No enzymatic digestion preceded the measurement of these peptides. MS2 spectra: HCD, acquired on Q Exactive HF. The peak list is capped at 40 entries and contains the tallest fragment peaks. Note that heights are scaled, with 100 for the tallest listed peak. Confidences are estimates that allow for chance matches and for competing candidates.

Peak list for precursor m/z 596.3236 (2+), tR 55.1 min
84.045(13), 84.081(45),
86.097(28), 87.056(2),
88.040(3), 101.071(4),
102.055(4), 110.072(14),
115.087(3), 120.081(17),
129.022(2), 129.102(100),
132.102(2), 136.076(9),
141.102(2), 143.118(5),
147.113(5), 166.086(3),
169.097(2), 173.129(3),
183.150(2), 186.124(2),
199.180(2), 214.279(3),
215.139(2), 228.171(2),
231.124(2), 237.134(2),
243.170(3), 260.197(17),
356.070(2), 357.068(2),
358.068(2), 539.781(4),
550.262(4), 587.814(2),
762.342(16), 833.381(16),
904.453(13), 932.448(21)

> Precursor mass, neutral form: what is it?
1190.633 Da, where the mass equals 2 times (m/z − 1.00728).

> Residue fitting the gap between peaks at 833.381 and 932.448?
A residue mass of 99.068, that of valine (V), matches the observed gap of 99.067.

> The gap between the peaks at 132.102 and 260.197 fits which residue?
Taking the difference yields 128.095, in agreement with lysine (K), residue mass 128.095.

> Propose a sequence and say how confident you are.
1) RETYPDAVKI (confidence 0.99)

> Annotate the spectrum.
imm. E-H2O: 84.045
imm. K-NH3: 84.081
imm. L/I: 86.097
imm. D: 88.040
imm. E: 102.055
y1: 132.102
imm. Y: 136.076
y2-NH3: 243.170
y2: 260.197
b4: 550.262
prec-NH3(2+): 587.814
b6: 762.342
b7: 833.381
a8: 904.453
b8: 932.448

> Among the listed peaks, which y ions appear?
y1 and y2.

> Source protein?
Non-structural maintenance of chromosomes element 1 homolog (NSMCE1, Q8WV22), residues 181 to 190.

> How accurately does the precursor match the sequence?
Taking 596.3220 as the calculated m/z, the error equals +2.6 ppm.

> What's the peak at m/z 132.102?
m/z 132.102 is due to y1, that is, the last residue (I), charge 1+.